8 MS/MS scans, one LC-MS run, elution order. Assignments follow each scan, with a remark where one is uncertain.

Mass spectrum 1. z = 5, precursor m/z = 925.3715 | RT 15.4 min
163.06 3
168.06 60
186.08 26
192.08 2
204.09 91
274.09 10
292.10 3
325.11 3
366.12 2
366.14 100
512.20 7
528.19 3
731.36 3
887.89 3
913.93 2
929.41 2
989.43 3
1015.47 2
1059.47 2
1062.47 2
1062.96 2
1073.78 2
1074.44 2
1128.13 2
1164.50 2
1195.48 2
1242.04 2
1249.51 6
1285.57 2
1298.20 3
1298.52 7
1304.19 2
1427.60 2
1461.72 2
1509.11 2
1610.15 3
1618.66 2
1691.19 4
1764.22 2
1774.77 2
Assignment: no reliable match

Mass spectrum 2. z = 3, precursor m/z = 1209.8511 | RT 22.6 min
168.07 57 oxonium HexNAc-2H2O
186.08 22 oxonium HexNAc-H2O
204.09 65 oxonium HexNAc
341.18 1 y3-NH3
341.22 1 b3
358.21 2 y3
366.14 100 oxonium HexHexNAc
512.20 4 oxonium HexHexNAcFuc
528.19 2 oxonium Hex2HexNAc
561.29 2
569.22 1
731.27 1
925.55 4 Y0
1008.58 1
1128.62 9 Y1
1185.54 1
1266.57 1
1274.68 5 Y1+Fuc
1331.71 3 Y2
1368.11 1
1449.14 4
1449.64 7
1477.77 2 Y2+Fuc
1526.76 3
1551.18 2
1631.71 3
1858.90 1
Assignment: LLNINPN[+2701.9833]K [very likely, 90%]

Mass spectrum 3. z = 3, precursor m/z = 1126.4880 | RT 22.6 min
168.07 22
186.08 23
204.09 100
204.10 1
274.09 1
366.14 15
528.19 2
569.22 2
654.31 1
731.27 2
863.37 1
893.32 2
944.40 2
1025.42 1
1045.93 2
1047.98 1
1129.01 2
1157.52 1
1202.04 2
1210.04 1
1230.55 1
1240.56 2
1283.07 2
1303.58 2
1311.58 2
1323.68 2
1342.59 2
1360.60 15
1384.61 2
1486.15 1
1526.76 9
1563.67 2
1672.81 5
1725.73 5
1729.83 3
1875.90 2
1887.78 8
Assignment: no reliable match

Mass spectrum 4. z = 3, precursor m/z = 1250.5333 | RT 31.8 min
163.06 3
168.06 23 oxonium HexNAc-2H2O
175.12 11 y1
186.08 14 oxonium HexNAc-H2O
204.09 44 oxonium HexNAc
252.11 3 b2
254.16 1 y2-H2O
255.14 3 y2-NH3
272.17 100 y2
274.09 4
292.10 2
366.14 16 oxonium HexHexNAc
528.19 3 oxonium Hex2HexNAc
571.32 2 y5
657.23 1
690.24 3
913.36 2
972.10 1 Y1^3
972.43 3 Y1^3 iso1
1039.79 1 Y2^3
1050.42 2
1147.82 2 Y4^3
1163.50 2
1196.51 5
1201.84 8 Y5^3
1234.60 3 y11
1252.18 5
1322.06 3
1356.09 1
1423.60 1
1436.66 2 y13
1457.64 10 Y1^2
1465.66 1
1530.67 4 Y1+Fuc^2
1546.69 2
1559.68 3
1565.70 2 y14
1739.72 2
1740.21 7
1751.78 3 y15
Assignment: HNNDTQHIWESDSNEFSVIADPR carrying about 1038 Da of N-glycan of unsettled composition [very likely, 90%]

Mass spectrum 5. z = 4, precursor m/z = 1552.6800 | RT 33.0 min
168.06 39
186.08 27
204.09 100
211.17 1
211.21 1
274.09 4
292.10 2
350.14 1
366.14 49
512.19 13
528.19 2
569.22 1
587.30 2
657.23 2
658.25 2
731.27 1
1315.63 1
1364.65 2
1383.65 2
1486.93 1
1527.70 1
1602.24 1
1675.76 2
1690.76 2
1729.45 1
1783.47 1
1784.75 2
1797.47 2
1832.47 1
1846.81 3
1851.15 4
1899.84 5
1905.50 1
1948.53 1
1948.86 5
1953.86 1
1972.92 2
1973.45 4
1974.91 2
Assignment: unidentified

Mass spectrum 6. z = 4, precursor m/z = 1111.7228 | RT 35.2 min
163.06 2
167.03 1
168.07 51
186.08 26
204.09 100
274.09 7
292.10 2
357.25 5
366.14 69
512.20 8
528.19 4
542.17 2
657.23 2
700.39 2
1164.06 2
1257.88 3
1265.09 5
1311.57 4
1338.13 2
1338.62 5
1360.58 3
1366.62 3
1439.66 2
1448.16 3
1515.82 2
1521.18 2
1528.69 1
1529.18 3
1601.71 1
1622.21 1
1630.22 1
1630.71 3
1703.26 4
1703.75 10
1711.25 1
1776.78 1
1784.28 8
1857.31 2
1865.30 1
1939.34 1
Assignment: not identified

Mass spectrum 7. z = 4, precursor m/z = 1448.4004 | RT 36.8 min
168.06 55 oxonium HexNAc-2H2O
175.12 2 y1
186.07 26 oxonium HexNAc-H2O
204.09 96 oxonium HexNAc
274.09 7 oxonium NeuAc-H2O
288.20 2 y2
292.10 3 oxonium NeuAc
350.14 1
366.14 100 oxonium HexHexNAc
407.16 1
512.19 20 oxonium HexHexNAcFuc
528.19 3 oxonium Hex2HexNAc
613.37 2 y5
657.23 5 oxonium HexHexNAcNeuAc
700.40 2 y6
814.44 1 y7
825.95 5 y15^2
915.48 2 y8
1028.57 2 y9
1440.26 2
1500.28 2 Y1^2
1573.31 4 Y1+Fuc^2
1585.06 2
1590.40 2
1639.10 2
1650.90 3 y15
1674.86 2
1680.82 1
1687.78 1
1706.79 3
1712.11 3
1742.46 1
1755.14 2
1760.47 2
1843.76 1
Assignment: RSN[+2993.0787]YTPITNVPPEVTVLTNSPVELR with an M+1 precursor [very likely, 90%]

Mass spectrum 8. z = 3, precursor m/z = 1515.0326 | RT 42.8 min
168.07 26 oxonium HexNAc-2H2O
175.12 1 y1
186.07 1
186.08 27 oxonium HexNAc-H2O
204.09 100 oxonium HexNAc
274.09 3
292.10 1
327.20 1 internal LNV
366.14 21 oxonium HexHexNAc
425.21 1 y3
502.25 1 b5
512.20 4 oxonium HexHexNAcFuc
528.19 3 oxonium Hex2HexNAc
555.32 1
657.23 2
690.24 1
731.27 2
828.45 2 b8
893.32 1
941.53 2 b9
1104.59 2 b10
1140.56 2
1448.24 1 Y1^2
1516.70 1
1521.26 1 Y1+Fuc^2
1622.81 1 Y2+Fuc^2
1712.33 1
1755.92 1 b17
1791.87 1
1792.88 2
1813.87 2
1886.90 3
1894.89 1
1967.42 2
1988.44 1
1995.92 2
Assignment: SDSVILNVLYGPDAPTISPLNTSYR, glycosylated (about 1851 Da of glycan, composition uncertain) [very likely, 90%]

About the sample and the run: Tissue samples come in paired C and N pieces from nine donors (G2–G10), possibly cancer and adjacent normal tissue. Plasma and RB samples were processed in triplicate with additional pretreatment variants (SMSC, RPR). Protein cleavage by trypsin. Fragmentation mode: HCD.